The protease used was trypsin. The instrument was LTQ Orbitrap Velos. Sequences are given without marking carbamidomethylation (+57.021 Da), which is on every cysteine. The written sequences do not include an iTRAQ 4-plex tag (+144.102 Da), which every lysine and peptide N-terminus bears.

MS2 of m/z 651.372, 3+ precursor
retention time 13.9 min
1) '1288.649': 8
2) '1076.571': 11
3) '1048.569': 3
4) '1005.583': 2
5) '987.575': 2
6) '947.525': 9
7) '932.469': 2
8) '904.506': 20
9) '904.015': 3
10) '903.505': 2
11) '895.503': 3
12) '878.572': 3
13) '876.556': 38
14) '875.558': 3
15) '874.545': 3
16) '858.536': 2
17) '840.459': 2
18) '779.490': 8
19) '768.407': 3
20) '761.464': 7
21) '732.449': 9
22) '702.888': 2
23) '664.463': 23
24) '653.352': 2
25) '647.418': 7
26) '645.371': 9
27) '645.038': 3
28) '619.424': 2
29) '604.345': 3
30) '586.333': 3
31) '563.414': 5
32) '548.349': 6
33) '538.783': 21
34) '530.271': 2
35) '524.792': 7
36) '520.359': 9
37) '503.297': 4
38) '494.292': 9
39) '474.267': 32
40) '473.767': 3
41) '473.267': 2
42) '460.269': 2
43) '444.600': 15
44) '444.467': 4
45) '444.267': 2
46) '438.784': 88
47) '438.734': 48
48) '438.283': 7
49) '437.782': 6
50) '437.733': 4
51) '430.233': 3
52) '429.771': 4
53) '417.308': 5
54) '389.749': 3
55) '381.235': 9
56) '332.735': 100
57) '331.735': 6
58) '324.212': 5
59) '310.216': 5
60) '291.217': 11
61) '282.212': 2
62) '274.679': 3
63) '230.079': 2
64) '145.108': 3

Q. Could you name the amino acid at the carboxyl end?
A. Lysine, i.e. K.

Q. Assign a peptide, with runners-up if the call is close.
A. KMVNDAEPDTKK [0.99]

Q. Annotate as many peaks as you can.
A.
| m/z | ion |
|---|---|
| 291.217 | y1 |
| 563.414 | y2 |
| 282.212 | y2++ |
| 664.463 | y3 |
| 332.735 | y3++ |
| 779.490 | y4 |
| 1005.583 | y6 |
| 503.297 | y6++ |
| 653.352 | y9++ |
| 702.888 | y10++ |
| 768.407 | y11++ |
| 417.308 | b1 |
| 548.349 | b2 |
| 274.679 | b2++ |
| 647.418 | b3 |
| 324.212 | b3++ |
| 761.464 | b4 |
| 381.235 | b4++ |
| 947.525 | b6 |
| 474.267 | b6++ |
| 1076.571 | b7 |
| 1288.649 | b9 |
| 858.536 | y5-H2O |
| 429.771 | y5-H2O++ |
| 987.575 | y6-H2O |
| 494.292 | y6-H2O++ |
| 430.233 | b5-NH3++ |
| 530.271 | b7-NH3++ |
| 520.359 | a2 |
| 619.424 | a3 |
| 1048.569 | a7 |
| 645.371 | p-H2O+++ |
| 230.079 | int. ND |
| 586.333 | int. PDTK |

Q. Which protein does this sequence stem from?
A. ATP-dependent RNA helicase DDX18 (DDX18, Q9NVP1), residues 116 to 127.

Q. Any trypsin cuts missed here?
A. 2, located after K1 and K11.

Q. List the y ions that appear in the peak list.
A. y1, y2, y3, y4, y6, y9, y10 and y11.

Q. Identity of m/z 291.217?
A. The identity of the m/z 291.217 peak is y1: the last residue (K), charge 1+.